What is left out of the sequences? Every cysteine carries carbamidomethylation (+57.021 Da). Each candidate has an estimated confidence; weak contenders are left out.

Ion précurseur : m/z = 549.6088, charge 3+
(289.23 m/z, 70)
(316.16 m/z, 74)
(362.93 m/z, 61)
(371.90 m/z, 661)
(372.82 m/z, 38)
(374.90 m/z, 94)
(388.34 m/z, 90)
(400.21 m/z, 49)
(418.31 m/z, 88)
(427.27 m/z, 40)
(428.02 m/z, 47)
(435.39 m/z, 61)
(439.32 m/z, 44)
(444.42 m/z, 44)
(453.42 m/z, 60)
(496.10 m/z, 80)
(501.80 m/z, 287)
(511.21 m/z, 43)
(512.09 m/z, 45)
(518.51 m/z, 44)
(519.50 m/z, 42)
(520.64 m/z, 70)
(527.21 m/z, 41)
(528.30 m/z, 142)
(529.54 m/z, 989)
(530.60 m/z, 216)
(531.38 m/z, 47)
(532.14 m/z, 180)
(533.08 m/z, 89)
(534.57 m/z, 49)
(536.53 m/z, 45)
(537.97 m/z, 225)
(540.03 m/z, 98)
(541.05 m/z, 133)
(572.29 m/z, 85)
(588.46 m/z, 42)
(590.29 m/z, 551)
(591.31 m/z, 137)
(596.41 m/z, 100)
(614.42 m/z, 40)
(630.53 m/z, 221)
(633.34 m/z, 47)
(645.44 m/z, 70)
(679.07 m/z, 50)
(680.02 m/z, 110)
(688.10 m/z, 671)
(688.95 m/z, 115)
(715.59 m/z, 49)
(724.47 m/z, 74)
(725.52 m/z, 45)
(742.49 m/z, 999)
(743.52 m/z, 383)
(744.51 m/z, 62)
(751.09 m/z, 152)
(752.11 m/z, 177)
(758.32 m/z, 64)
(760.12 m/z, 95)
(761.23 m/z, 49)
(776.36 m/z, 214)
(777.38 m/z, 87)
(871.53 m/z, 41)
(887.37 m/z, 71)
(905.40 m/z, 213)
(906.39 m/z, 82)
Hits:
1. GSKDSDWEPVKEAAK (0.99)
PTMs: none | Molecular formula: C71H111N19O26 | Calculated monoisotopic mass: 1645.7948 Da | Precursor error: +5.9 ppm | Backbone bonds with an ion: 10 of 14 | Protein's organism: Mycobacterium tuberculosis | Order taken from the database: G1-S2, S5-D6, V10-K11
Explained peaks:
* 289.23 = y3
* 371.90 = y7(2+)
* 388.34 = b4
* 400.21 = y4-H2O
* 418.31 = y4
* 501.80 = b9(2+) or y13(3+)
* 528.30 = y5-H2O
* 529.54 = y9(2+)
* 572.29 = b6-H2O
* 590.29 = b6
* 591.31 = b6 isotope
* 630.53 = y11(2+)
* 645.44 = y6
* 680.02 = b12(2+)
* 688.10 = y12(2+)
* 724.47 = y7-H2O
* 725.52 = y7-H2O isotope
* 742.49 = y7
* 743.52 = y7 isotope
* 751.09 = b14(2+)
* 752.11 = y13(2+)
* 758.32 = b7-H2O
* 776.36 = b7
* 777.38 = b7 isotope
* 871.53 = y8
* 887.37 = b8-H2O
* 905.40 = b8
* 906.39 = b8 isotope

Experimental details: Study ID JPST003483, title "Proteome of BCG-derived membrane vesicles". Species sampled: Mycobacterium tuberculosis variant bovis BCG. Sample details: strain: BCG; material: membrane vesicles; extract: SDS-PAGE in-gel tryptic digest. The digesting enzyme was trypsin. MS used: LTQ Orbitrap Velos Pro. Expect fragment mass errors of up to 0.5 m/z.